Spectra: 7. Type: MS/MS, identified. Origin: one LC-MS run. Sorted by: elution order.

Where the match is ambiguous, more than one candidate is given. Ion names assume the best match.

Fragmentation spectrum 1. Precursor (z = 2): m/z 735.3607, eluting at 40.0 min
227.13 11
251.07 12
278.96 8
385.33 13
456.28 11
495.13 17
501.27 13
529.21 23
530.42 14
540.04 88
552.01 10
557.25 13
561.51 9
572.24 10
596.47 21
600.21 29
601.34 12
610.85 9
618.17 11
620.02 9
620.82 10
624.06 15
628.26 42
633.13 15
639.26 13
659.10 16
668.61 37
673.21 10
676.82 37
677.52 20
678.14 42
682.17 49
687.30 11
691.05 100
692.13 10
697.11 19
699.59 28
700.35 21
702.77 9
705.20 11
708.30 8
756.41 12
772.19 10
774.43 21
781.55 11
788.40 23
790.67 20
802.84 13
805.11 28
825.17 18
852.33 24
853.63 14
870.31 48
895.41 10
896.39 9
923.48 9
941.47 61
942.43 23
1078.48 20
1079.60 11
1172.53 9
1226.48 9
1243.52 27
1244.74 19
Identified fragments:
| m/z | ion |
|---|---|
| 227.13 | y2 |
| 456.28 | y5 |
| 557.25 | y6 |
| 628.26 | y7 |
| 756.41 | y8 |
| 870.31 | y9 |
| 941.47 | y10 |
| 1078.48 | y11 |
| 540.04 | y11²⁺ |
| 596.47 | y12²⁺ |
| 678.14 | y13²⁺ |
| 278.96 | b2 |
| 529.21 | b4 |
| 600.21 | b5 |
| 1172.53 | b11 |
| 1243.52 | b12 |
| 691.05 | b13²⁺ |
| 895.41 | b8-H2O |
| 1226.48 | b12-NH3 |
| 251.07 | a2 |
| 501.27 | a4 |
| 572.24 | a5 |
| 601.34 | b5+i |
| 942.43 | y10+i |
| 1079.60 | y11+i |
Best hit: DYIHANKATASAHA (99%)
Theoretical neutral mass: 1468.7059 Da; Precursor mass error: +0.7 ppm; Bond coverage: 12 of 13; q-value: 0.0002; Precursor neutral mass: 1468.707 Da

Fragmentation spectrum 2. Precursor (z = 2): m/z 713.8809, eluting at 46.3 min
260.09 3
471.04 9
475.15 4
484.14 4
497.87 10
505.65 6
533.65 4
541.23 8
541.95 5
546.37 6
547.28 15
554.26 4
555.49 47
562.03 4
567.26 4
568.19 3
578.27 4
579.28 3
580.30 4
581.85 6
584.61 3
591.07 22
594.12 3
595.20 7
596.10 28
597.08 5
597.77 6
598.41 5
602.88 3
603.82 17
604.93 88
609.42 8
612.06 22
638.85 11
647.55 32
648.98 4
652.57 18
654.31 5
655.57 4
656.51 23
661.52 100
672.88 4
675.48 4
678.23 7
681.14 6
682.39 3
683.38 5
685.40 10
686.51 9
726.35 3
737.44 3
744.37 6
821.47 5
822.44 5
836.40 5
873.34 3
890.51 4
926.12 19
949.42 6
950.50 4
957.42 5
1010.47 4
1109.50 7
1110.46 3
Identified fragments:
| m/z | ion |
|---|---|
| 554.26 | y5 |
| 683.38 | y6 |
| 656.51 | y12²⁺ |
| 260.09 | b3 |
| 744.37 | b7 |
| 873.34 | b8 |
| 1010.47 | b9 |
| 1109.50 | b10 |
| 555.49 | b10²⁺ |
| 604.93 | b11²⁺ |
| 661.52 | b12²⁺ |
| 647.55 | y12-H2O²⁺ |
| 484.14 | b5-NH3 |
| 726.35 | b7-H2O |
| 1110.46 | b10+i |
Best hit: DGSLKKDEHVVLS (99%)
Theoretical neutral mass: 1425.7464 Da; Precursor mass error: +0.6 ppm; Bond coverage: 8 of 12; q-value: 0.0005; Precursor neutral mass: 1425.747 Da

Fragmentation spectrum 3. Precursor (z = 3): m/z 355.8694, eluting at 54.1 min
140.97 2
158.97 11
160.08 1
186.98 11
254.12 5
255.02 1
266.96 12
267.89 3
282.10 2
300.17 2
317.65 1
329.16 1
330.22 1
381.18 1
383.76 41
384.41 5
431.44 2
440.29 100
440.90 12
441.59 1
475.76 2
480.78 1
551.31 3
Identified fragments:
| m/z | ion |
|---|---|
| 551.31 | y5 |
| 383.76 | y7²⁺ |
| 440.29 | y8²⁺ |
| 475.76 | y9²⁺ |
| 186.98 | b2 |
| 158.97 | a2 |
Best hit: DAISKGLKAY (99%)
Theoretical neutral mass: 1064.5866 Da; Precursor mass error: -0.2 ppm; Bond coverage: 4 of 9; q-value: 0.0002; Precursor neutral mass: 1064.586 Da

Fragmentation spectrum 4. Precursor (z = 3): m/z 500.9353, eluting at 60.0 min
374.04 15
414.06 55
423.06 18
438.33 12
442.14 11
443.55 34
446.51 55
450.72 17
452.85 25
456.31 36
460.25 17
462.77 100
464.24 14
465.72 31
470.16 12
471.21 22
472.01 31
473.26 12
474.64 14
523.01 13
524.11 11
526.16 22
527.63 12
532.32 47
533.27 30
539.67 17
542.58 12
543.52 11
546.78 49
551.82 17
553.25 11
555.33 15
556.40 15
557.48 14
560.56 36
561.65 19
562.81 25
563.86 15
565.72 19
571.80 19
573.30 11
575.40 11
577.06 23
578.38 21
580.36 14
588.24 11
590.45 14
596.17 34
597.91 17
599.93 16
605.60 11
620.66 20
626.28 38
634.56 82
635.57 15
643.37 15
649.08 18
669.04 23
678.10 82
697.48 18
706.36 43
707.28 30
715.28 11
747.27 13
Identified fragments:
| m/z | ion |
|---|---|
| 575.40 | y6 |
| 747.27 | y8 |
| 462.77 | y14³⁺ |
| 456.31 | b4 |
| 555.33 | b5 |
| 626.28 | b6 |
| 532.32 | b10²⁺ |
| 634.56 | b12²⁺ |
| 678.10 | b13²⁺ |
| 706.36 | b14²⁺ |
Best hit: DLRAVAKATHGFSGA (99%)
Theoretical neutral mass: 1499.7845 Da; Precursor mass error: -0.3 ppm; Bond coverage: 10 of 14; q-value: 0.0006; Precursor neutral mass: 1499.784 Da

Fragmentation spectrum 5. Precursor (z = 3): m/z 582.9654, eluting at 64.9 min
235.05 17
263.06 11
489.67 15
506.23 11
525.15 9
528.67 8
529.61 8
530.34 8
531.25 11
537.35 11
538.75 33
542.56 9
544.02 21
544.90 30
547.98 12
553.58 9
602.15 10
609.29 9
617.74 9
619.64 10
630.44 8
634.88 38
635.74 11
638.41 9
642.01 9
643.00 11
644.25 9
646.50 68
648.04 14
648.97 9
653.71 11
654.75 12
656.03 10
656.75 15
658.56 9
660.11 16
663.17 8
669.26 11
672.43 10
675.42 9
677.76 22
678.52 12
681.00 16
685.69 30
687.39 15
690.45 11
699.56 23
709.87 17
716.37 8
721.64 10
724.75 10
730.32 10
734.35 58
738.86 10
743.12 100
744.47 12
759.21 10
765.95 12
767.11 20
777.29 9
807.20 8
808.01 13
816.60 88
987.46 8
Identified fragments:
| m/z | ion |
|---|---|
| 531.25 | y5 |
| 602.15 | y6 |
| 506.23 | y10²⁺ |
| 634.88 | y12²⁺ |
| 699.56 | y13²⁺ |
| 743.12 | y14²⁺ |
| 263.06 | b2 |
| 765.95 | b14²⁺ |
| 235.05 | a2 |
| 544.90 | y15³⁺ or b15³⁺ |
| 730.32 | y7 or b13²⁺ |
| 816.60 | y15²⁺ or b15²⁺ |
Best hit: DFSETRPLAQASRATP (99%)
Theoretical neutral mass: 1745.8697 Da; Precursor mass error: +2.7 ppm; Bond coverage: 7 of 15; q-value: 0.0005; Precursor neutral mass: 1745.874 Da

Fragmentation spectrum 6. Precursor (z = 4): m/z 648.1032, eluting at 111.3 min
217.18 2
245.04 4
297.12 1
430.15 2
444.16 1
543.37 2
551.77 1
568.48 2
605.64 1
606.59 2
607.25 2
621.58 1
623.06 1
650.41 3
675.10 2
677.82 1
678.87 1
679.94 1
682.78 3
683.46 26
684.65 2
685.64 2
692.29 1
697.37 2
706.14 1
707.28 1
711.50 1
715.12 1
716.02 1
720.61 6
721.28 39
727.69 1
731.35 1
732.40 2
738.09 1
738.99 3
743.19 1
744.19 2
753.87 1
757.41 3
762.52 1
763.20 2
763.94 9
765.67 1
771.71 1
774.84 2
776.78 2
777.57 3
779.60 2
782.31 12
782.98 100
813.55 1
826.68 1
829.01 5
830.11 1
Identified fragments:
| m/z | ion |
|---|---|
| 782.31 | y20³⁺ |
| 245.04 | b2 |
| 543.37 | b5 |
| 217.18 | a2 |
| 683.46 | b12-H2O²⁺ or y17³⁺ |
Best hit: DEGQLVPREEMVSVLKKLLKYD (99%)
Theoretical neutral mass: 2588.3884 Da; Precursor mass error: -1.8 ppm; Bond coverage: 2 of 21; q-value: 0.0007; Precursor neutral mass: 2588.384 Da

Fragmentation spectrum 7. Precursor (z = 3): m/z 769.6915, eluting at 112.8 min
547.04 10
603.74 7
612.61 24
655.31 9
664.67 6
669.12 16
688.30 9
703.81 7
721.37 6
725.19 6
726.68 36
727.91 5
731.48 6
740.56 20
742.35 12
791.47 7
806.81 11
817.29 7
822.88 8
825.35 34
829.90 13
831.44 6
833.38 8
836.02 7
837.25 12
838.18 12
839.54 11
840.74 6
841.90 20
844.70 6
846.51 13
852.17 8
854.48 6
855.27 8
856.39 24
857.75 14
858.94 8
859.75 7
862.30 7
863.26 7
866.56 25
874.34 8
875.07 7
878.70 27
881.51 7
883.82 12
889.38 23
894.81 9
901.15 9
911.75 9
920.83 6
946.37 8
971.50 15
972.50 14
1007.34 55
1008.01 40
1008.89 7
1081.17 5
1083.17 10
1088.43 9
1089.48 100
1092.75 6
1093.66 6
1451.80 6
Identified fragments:
| m/z | ion |
|---|---|
| 856.39 | y7 |
| 971.50 | y8 |
| 901.15 | y15²⁺ |
| 731.48 | y18³⁺ |
| 547.04 | b9²⁺ |
| 612.61 | b10²⁺ |
| 669.12 | b11²⁺ |
| 1451.80 | b12 |
| 726.68 | b12²⁺ |
| 1007.34 | b17²⁺ |
| 1088.43 | b18²⁺ |
| 833.38 | b7-H2O |
| 946.37 | b8-H2O |
Best hit: DDEFTRSLQMIDPHTPEYI (90%)
Theoretical neutral mass: 2306.0525 Da; Precursor mass error: +0.1 ppm; Bond coverage: 8 of 18; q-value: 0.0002; Precursor neutral mass: 2306.053 Da

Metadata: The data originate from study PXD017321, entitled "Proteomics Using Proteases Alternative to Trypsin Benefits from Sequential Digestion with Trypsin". Organism: Schizosaccharomyces pombe OY26. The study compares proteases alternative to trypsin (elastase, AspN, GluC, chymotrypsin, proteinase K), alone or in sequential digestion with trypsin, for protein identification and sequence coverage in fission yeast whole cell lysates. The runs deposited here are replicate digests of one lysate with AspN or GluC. Sample details: strain: oy26; material: whole cell lysate; extract: in-gel digest with AspN. Cleavage enzyme: Asp-N. Fragmentation by CID; spectra measured on LTQ Orbitrap Elite. MS2 resolution: low (0.5 m/z tolerance).